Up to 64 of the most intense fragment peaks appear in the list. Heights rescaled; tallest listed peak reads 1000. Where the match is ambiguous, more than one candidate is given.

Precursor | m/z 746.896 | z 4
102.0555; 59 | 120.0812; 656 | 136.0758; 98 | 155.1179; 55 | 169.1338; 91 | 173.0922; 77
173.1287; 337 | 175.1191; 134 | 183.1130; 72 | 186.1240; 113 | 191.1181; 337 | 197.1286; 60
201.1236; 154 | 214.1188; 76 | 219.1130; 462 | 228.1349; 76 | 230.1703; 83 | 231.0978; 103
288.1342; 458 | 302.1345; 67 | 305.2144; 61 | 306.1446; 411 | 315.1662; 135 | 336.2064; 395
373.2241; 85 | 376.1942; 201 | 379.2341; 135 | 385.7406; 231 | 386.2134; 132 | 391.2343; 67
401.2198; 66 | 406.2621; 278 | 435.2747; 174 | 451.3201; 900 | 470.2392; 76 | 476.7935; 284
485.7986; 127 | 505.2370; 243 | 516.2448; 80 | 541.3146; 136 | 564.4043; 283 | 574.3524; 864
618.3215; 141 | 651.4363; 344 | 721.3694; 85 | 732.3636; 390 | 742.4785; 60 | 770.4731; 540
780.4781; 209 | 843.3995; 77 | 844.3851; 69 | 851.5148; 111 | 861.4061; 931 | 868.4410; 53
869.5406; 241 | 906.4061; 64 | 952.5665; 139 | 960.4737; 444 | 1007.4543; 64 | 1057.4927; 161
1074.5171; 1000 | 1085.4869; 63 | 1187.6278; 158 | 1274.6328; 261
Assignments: y1 +K(tmtpro) 451.3201, y2 +I 564.4043, y3 +S 651.4363, y4 +E 780.4781, y5 +A 851.5148, y6 +T 952.5665, b1 +(tmtpro)-T 406.2621, b3 +PA 574.3524, b5 +PV 770.4731, b6 +V 869.5406, a5 742.4785, internal TEA 302.1345, imm. E 102.0555, whole tag 305.2144
Proposed peptide: (tmtpro)-TPAPVVTEASSEESGNTATAESIK(tmtpro)
Confidence in the match: 0.90
Modified residues: a TMTpro tag on the N-terminus and a TMTpro tag on K24
Chemical formula: C114[13C]14H212N28[15N]4O48
Calculated mass: 2983.5483 Da
Bonds covered: 10 of 23
Order taken from the database: P2-A3, P4-V5, T7-A18

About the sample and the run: This one is from Arabidopsis thaliana. Recorded for this sample: material: seedlings; medium: MS solid medium. Digested with trypsin. MS2 spectra: HCD, acquired on Q Exactive HF.